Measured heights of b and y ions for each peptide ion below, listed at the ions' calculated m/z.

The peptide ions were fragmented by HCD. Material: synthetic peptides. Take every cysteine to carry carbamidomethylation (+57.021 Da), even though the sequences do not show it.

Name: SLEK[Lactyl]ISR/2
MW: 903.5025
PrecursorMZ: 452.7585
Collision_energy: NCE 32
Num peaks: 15
175.12 9 y1+
201.12 30 b2+
262.15 26 y2+
288.18 1 y4++
322.19 1 b5++
330.17 8 b3+
352.70 4 y5++
375.24 25 y3+
409.24 6 y6++
530.28 4 b4+
575.35 34 y4+
643.37 1 b5+
704.39 100 y5+
730.40 1 b6+
817.48 3 y6+

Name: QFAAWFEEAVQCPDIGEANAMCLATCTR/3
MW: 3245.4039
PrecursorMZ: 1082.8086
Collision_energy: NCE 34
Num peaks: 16
175.12 92 y1+
276.13 16 b2+
361.19 30 y6++
436.20 20 y3+
537.24 54 y4+
608.28 40 y5+
721.37 36 y6+
751.36 16 b6+
881.40 89 y7+
1012.44 68 y8+
1080.48 30 b9+
1197.52 59 y10+
1268.55 56 y11+
1454.62 100 y13+
1567.70 24 y14+
1779.78 28 y16+

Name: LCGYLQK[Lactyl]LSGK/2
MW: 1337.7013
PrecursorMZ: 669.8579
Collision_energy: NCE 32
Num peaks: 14
147.11 34 y1+
204.13 28 y2+
291.17 39 y3+
331.14 80 b3+
366.72 7 y6++
404.25 21 y4+
568.29 21 b9++
604.37 32 y5+
607.29 18 b5+
613.32 11 y10++
732.43 30 y6+
845.51 56 y7+
1008.57 21 y8+
1065.59 100 y9+

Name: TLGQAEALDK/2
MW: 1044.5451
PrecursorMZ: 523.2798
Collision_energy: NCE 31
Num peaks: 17
147.11 17 y1+
215.14 40 b2+
262.14 14 y2+
272.16 7 b3+
323.67 1 y6++
387.70 2 y7++
446.26 12 y4+
471.26 1 b5+
472.76 3 y9++
575.30 13 y5+
600.30 1 b6+
646.34 22 y6+
671.34 1 b7+
774.40 7 y7+
831.42 100 y8+
899.45 1 b9+
944.50 3 y9+

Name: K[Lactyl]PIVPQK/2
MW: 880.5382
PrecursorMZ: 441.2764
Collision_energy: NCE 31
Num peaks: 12
147.11 89 y1+
275.17 4 y2+
298.18 20 b2+
341.22 42 y6++
372.22 100 y3+
411.26 36 b3+
471.29 21 y4+
510.33 42 b4+
584.38 14 y5+
607.38 4 b5+
681.43 77 y6+
735.44 9 b6+

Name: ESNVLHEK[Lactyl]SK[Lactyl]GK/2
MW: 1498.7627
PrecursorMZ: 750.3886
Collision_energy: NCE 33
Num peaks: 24
147.11 18 y1+
204.13 33 y2+
217.08 7 b2+
331.12 42 b3+
404.25 18 y3+
430.19 25 b4+
479.25 28 y7++
491.28 27 y4+
535.80 12 y8++
543.28 9 b5+
585.33 6 y9++
642.35 6 y10++
680.34 9 b6+
685.87 15 y11++
691.40 28 y5+
809.38 11 b7+
820.44 46 y6+
957.50 100 y7+
1009.49 14 b8+
1070.58 66 y8+
1096.53 11 b9+
1169.65 7 y9+
1296.64 7 b10+
1353.66 8 b11+